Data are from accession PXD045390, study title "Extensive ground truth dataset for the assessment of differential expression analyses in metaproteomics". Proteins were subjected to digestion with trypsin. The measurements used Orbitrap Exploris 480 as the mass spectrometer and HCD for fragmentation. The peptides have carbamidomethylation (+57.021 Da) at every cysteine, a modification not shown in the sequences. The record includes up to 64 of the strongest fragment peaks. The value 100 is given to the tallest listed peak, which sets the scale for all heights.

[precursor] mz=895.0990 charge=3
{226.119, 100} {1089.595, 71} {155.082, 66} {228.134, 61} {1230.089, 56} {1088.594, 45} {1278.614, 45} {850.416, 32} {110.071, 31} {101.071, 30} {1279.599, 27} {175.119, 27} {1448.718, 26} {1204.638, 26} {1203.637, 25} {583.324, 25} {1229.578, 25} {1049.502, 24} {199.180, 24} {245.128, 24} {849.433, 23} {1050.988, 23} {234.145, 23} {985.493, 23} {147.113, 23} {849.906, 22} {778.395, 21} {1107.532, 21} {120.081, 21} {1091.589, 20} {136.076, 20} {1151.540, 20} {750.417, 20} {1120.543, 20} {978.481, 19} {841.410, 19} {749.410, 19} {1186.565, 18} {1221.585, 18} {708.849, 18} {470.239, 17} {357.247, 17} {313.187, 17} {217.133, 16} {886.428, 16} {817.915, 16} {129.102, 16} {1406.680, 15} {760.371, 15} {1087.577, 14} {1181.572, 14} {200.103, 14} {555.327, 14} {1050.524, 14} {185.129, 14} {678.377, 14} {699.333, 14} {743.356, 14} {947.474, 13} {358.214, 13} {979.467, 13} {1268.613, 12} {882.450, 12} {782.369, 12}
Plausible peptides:
1) PGAPFLCIEPWHGTAAEAGSASELSK, probability 80%
2) PGAPFLCIEPWHGTAAEAGASSELSK, probability 10%
Neutral mass: 2682.275 Da
Ion assignments, taking the likeliest candidate:
226.119	b3
155.082	b2
1230.089	y23^2 iso1
1278.614	y14
110.071	Imm-H
583.324	b6
1229.578	y23^2
1049.502	y11
245.128	PF internal
849.433	y9
1050.988	y20^2
234.145	y2
985.493	b9
147.113	y1
849.906	y17^2
778.395	y8
1107.532	y21^2
120.081	Imm-F
1120.543	y12
978.481	y10
1221.585	y13
470.239	b5
217.133	PF-CO internal
129.102	y1-H2O
760.371	PFLCIE internal
555.327	a6
699.333	y15-H2O^2
743.356	b7
358.214	PFL internal
1268.613	b11
782.369	b14^2